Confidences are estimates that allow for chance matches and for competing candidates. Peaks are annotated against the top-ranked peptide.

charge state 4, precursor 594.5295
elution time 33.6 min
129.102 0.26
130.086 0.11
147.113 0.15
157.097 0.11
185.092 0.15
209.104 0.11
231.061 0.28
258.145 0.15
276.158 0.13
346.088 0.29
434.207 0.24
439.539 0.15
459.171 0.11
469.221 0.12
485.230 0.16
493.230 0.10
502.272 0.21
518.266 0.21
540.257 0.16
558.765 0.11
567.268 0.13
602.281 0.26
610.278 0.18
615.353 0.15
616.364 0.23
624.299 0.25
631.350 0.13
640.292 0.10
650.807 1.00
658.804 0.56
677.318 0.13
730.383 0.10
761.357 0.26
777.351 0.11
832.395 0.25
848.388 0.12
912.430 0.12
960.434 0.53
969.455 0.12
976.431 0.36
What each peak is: [(147.113, "y1"), (276.158, "y2"), (624.299, "y5"), (761.357, "y6"), (832.395, "y7"), (969.455, "y8"), (485.230, "y8^2+"), (558.765, "y9^2+"), (602.281, "y10^2+"), (650.807, "y11^2+"), (434.207, "y11^3+"), (518.266, "b4"), (631.350, "b5"), (976.431, "b8"), (129.102, "y1-H2O"), (130.086, "y1-NH3"), (258.145, "y2-H2O"), (912.430, "b8-CH4SO"), (157.097, "int PS-CO"), (185.092, "int PS"), (209.104, "int HA"), (231.061, "int DD"), (346.088, "int DDD"), (459.171, "int IDDD"), (469.221, "int PSFH"), (493.230, "int FHAH"), (540.257, "int PSFHA"), (677.318, "int PSFHAH")]
Interpretation: KM(ox)EIIDDDVPSFHAHGYQEK (prob. 95%)
PTMs: oxidation on M2
Chemical formula: C104H155N27O35S
Theoretical neutral mass: 2374.0900 Da
Precursor mass error: -0.4 ppm
Intensity explained: 69%
Protein's organism: Homo sapiens

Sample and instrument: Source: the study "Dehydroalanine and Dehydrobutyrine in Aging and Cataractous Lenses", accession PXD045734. Species sampled: Homo sapiens. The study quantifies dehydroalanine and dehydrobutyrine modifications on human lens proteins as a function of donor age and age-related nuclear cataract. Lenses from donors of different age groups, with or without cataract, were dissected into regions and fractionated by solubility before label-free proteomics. Sample details: material: lens fiber cells; extract: urea-insoluble fraction. Protein cleavage by trypsin. Mass spectrometer Q Exactive, fragmentation HCD.